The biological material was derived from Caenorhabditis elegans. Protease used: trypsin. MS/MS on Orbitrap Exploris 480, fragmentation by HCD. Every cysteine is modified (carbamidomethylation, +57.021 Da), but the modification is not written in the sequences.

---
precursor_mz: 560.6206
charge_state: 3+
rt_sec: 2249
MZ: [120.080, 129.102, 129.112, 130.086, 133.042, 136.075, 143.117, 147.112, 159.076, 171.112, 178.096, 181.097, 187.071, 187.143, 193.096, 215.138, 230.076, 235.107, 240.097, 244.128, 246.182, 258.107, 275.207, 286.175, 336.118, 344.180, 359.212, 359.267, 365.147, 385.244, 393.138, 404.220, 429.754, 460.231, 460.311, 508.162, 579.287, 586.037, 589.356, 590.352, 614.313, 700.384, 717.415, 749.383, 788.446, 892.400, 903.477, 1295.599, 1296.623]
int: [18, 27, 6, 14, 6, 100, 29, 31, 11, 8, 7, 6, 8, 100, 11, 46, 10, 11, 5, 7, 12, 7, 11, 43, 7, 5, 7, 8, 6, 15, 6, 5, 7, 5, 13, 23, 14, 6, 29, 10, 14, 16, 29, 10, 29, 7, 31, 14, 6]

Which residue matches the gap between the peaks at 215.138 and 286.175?
They sit 71.037 apart, and that matches alanine (A) (residue mass 71.037).

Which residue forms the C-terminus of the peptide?
K (lysine).

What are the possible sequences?
TLAVN(+0.98)GGYDAQETLVK
Conf.: good

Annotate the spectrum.
129.102 y1-H2O | 130.086 y1-NH3 | 136.075 imm Y | 143.117 internal AV-CO | 147.112 y1 | 159.076 internal DA-CO | 171.112 internal AV | 187.071 internal DA | 187.143 a2 | 215.138 b2 | 230.076 internal N(+0.98)GG | 240.097 internal QE-H2O | 246.182 y2 | 258.107 internal QE | 286.175 b3 | 336.118 internal GYD | 344.180 internal ETL | 359.212 y6^2 | 359.267 y3 | 385.244 b4 | 393.138 internal N(+0.98)GGY | 460.311 y4 | 589.356 y5 | 614.313 b7 | 700.384 y6-NH3 | 717.415 y6 | 788.446 y7 | 892.400 b9 | 903.477 y8 | 1295.599 y12

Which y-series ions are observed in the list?
y1, y2, y3, y4, y5, y6, y7, y8 and y12.

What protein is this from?
T-complex protein 1 subunit zeta (cct-6, P46550), residues 454 to 469.